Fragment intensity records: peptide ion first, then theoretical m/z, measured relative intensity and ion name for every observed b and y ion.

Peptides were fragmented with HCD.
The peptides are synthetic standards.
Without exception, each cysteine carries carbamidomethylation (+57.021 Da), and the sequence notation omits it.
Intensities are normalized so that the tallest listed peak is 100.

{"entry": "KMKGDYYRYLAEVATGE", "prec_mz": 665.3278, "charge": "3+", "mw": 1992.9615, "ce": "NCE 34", "peaks": [[148.0604,79,"y1+"],[205.0819,100,"y2+"],[260.1427,11,"b2+"],[306.1296,31,"y3+"],[377.1667,5,"y4+"],[388.2377,5,"b3+"],[445.2592,1,"b4+"],[521.7606,2,"b8++"],[560.2861,4,"b5+"],[603.2922,2,"b9++"],[659.8343,9,"b10++"],[695.3528,20,"b11++"],[723.3494,1,"b6+"],[759.8741,84,"b12++"],[809.4083,37,"b13++"],[844.9269,30,"b14++"],[895.4507,7,"b15++"],[923.9614,1,"b16++"],[1205.5771,1,"b9+"],[1318.6613,1,"b10+"]]}

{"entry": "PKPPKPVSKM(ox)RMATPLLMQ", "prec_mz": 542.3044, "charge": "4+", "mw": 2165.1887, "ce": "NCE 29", "peaks": [[147.0764,100,"y1+"],[226.1550,40,"b2+"],[278.1169,28,"y2+"],[323.2078,7,"b3+"],[372.7420,1,"b7++"],[391.2010,1,"y3+"],[522.6266,3,"b14+++"],[554.9776,9,"b15+++"],[592.6723,21,"b16+++"],[630.3669,15,"b17+++"],[647.6876,3,"y17+++"],[668.3509,6,"y11++"],[674.0471,3,"b18+++"],[697.3940,4,"b12++"],[783.4363,4,"b14++"],[888.5048,44,"b16++"],[945.0468,28,"b17++"]]}

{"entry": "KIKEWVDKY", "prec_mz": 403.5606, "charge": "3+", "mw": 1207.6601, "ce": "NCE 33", "peaks": [[182.0812,91,"y1+"],[242.1863,45,"b2+"],[262.6394,4,"y4++"],[310.1761,82,"y2+"],[370.2813,6,"b3+"],[425.2031,100,"y3+"],[450.2529,7,"b7++"],[484.2478,38,"y7++"],[499.3239,6,"b4+"],[524.2715,49,"y4+"],[540.7899,23,"y8++"],[685.4032,5,"b5+"],[710.3508,22,"y5+"],[784.4716,3,"b6+"],[839.3934,23,"y6+"],[899.4985,7,"b7+"],[967.4883,12,"y7+"]]}

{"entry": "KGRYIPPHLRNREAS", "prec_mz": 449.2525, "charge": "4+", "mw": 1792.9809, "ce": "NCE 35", "peaks": [[106.0499,2,"y1+"],[309.6897,5,"b5++"],[358.2161,2,"b6++"],[360.5284,3,"y9+++"],[392.8793,17,"y10+++"],[423.2330,11,"y7++"],[491.7625,13,"y8++"],[540.2889,88,"y9++"],[555.9692,70,"y14+++"],[588.8152,100,"y10++"],[618.3722,4,"b5+"],[645.3573,3,"y11++"],[726.8890,5,"y12++"]]}

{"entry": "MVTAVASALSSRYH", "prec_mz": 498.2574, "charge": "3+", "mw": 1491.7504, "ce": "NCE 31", "peaks": [[156.0768,27,"y1+"],[231.1162,53,"b2+"],[281.6403,1,"y4++"],[319.1401,8,"y2+"],[325.1562,5,"y5++"],[332.1638,11,"b3+"],[381.6983,9,"y6++"],[403.2010,5,"b4+"],[417.2169,9,"y7++"],[460.7329,24,"y8++"],[475.2412,6,"y3+"],[496.2514,36,"y9++"],[502.2694,3,"b5+"],[545.7856,37,"y10++"],[562.2732,27,"y4+"],[573.3065,1,"b6+"],[581.3042,16,"y11++"],[631.8280,48,"y12++"],[649.3052,100,"y5+"],[660.3385,1,"b7+"],[681.3622,7,"y13++"],[762.3893,66,"y6+"],[833.4265,46,"y7+"],[920.4584,81,"y8+"],[991.4955,77,"y9+"],[1090.5640,14,"y10+"],[1161.6011,3,"y11+"]]}

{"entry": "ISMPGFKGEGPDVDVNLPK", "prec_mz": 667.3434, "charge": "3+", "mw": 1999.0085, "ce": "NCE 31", "peaks": [[147.1128,23,"y1+"],[201.1234,49,"b2+"],[244.1656,97,"y2+"],[357.2496,10,"y3+"],[471.2926,8,"y4+"],[498.7717,2,"y9++"],[570.3610,14,"y5+"],[684.3619,3,"y13++"],[685.3879,19,"y6+"],[757.8961,4,"y14++"],[784.4564,9,"y7+"],[786.4069,13,"y15++"],[834.9332,100,"y16++"],[899.4833,4,"y8+"],[900.4535,11,"y17++"],[943.9695,21,"y18++"],[947.4655,3,"b9+"],[996.5360,8,"y9+"],[1053.5575,10,"y10+"],[1239.6216,12,"y12+"]]}

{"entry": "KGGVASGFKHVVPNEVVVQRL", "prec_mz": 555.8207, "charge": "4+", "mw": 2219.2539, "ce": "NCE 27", "peaks": [[132.1019,7,"y1+"],[186.1237,1,"b2+"],[258.1686,5,"y4++"],[288.2030,2,"y2+"],[307.7029,7,"y5++"],[342.2136,2,"b4+"],[357.2371,1,"y6++"],[389.8926,1,"b12+++"],[413.2507,2,"b5+"],[416.2616,24,"y3+"],[460.2578,4,"b14+++"],[485.2669,3,"b10++"],[500.2827,1,"b6+"],[503.2720,37,"b15+++"],[515.3300,58,"y4+"],[527.3062,24,"y9++"],[534.8011,13,"b11++"],[536.2949,13,"b16+++"],[557.3042,1,"b7+"],[569.3176,2,"b17+++"],[584.3353,62,"b12++"],[603.3441,3,"y16+++"],[614.3984,100,"y5+"],[632.8617,1,"b13++"],[689.8831,13,"b14++"],[704.3726,3,"b8+"],[713.4669,14,"y6+"],[754.4044,69,"b15++"],[803.9387,22,"b16++"],[832.4676,1,"b9+"],[842.5094,4,"y7+"],[853.4728,4,"b17++"],[956.5524,3,"y8+"],[1053.6051,2,"y9+"],[1068.5948,1,"b11+"],[1167.6633,4,"b12+"]]}